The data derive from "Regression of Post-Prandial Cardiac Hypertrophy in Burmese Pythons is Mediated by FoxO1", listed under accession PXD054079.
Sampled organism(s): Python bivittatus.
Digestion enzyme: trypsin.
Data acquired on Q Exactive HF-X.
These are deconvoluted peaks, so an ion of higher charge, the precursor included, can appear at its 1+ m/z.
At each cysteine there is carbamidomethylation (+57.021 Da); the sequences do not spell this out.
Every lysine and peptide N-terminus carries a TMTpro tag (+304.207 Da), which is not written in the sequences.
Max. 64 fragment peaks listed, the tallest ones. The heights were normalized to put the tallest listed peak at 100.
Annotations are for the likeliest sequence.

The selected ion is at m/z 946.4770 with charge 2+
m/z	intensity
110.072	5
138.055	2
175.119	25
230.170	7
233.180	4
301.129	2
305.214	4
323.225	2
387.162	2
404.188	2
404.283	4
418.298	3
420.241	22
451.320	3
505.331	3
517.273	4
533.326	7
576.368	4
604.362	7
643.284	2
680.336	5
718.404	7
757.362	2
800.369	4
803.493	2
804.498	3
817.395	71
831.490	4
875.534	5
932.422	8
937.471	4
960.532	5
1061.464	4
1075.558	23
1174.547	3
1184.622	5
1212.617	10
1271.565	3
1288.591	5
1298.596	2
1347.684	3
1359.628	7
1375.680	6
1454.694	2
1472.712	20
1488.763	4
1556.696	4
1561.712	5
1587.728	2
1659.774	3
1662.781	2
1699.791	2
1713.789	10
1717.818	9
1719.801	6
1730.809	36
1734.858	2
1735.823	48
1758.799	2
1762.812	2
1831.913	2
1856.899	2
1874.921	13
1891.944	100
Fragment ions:
- imm. H, 110.072
- y_1, 175.119
- internal HY, 301.129
- cleaved tag, 305.214
- y_3-17, 387.162
- y_3, 404.188
- b_1, 420.241
- a_2, 505.331
- y_4, 517.273
- b_2, 533.326
- a_3, 576.368
- b_3, 604.362
- y_5, 680.336
- b_4, 718.404
- y_6-17, 800.369
- a_5, 803.493
- y_6, 817.395
- b_5, 831.490
- y_7, 932.422
- precursor-18(2+), 937.471
- b_6, 960.532
- y_8, 1061.464
- b_7, 1075.558
- y_9, 1174.547
- a_8, 1184.622
- b_8, 1212.617
- y_10-17, 1271.565
- y_10, 1288.591
- a_9, 1347.684
- y_11, 1359.628
- b_9, 1375.680
- y_12-18, 1454.694
- y_12, 1472.712
- b_10, 1488.763
- precursor, 1891.944
Assignment: DLANLEDHYLNDR
Match confidence: 0.99
Molecular formula: C75[13C]7H127N21[15N]2O28
Precursor error: -0.1 ppm
Matched intensity: 67%
Protein match: Fibulin-1 (FBLN1, A0A9F5IV33)
Protein positions: 168-180
Species: Python bivittatus
Precursor neutral mass: 1890.939 Da